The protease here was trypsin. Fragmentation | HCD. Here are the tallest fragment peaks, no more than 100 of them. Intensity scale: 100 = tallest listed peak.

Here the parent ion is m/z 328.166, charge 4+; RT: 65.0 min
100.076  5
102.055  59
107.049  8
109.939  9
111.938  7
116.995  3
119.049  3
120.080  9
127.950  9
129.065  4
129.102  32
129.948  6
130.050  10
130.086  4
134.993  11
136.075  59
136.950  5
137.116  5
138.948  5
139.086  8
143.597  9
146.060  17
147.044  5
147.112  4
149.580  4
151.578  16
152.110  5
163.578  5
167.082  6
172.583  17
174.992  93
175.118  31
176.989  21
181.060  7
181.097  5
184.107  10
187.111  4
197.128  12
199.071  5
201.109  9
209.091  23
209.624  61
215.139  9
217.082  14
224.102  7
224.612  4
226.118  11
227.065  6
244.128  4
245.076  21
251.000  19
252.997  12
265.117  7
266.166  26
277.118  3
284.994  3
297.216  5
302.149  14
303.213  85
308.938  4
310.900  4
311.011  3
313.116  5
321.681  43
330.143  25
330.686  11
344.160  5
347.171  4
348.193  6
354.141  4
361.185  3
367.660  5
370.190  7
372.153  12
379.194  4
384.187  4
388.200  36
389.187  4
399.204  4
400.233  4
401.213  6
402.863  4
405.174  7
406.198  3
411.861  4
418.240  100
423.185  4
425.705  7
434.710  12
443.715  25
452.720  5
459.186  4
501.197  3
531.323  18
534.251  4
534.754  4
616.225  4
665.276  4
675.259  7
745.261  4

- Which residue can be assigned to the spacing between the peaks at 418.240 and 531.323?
  The observed gap, 113.083, agrees with the residue mass of leucine or isoleucine (L/I), 113.084.

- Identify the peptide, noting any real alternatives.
  NKYEDEIN(+0.98)KR
Confidence in the match: very high

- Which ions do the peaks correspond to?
  E immonium 102.055
Y immonium 136.075
y2-17^2 143.597
y2^2 152.110
y1 175.118
y3-17^2 201.109
y3^2 209.624
internal ED-28 217.082
b2-17 226.118
internal ED-18 227.065
internal N(+0.98)K 244.128
internal ED 245.076
y4^2 266.166
y7^3 302.149
y2 303.213
y5-18^2 321.681
y5^2 330.686
y6-18^2 379.194
y6^2 388.200
y9^3 399.204
y3-17 401.213
y3 418.240
y7-18^2 443.715
y7^2 452.720
y4 531.323
y8^2 534.251
y8^2 iso1 534.754

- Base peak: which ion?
  The peak at m/z 418.240 belongs to y3, i.e. the last 3 residues (NKR), charge 1+.

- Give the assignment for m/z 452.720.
  Ion: y7^2. m/z: 452.720. Corresponds to the last 7 residues (EDEINKR), charge 2+.